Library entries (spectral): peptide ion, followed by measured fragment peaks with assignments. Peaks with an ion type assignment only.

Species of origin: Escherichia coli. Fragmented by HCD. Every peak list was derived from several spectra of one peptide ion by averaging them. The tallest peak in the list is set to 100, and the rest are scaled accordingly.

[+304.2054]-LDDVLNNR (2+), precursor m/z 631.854
	158.093[21%] = y1-17
	175.120[77%] = y1
	272.135[19%] = y2-17
	289.162[12%] = y2
	305.210[31%] = tag ion
	330.134[8%] = internal DDV
	386.179[22%] = y3-17
	390.299[12%] = a1
	403.205[15%] = y3
	418.295[48%] = b1
	443.216[8%] = internal DDVL
	499.263[7%] = y4-17
	516.293[20%] = y4
	533.322[51%] = b2
	598.333[6%] = y5-17
	615.360[100%] = y5
	622.847[11%] = precursor-18^2+
	623.345[20%] = precursor-17^2+
	648.349[64%] = b3
	713.359[7%] = y6-17
	730.387[72%] = y6
	747.417[30%] = b4
	828.395[7%] = y7-17
	845.414[49%] = y7
	860.502[12%] = b5
Probability correct: 99%

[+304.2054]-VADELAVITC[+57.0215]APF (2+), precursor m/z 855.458
	102.056[4%] = imm. E
	133.044[6%] = imm. C(cam)
	141.103[5%] = internal AP-28
	166.087[3%] = y1
	169.098[6%] = internal AP
	171.114[1%] = internal AV
	185.166[2%] = internal VI-28
	187.145[1%] = internal IT-28
	197.129[3%] = internal IT-18
	204.081[2%] = internal C[+57.0215]A-28
	213.161[1%] = internal VI
	215.140[4%] = internal IT
	232.076[1%] = internal C[+57.0215]A
	243.137[2%] = internal EL
	245.079[1%] = internal DE
	262.087[3%] = internal TC[+57.0215]
	263.140[100%] = y2
	305.210[6%] = tag ion
	333.125[2%] = internal TC[+57.0215]A
	334.178[7%] = y3
	376.285[2%] = a1
	404.279[18%] = b1
	475.317[6%] = b2
	590.344[15%] = b3
	691.393[2%] = a4
	719.388[22%] = b4
	804.472[4%] = a5
	832.472[23%] = b5
	903.510[54%] = b6
	974.582[3%] = a7
	1002.579[40%] = b7
	1115.666[10%] = b8
	1198.699[3%] = b9-18
	1216.705[2%] = b9
Probability correct: 99%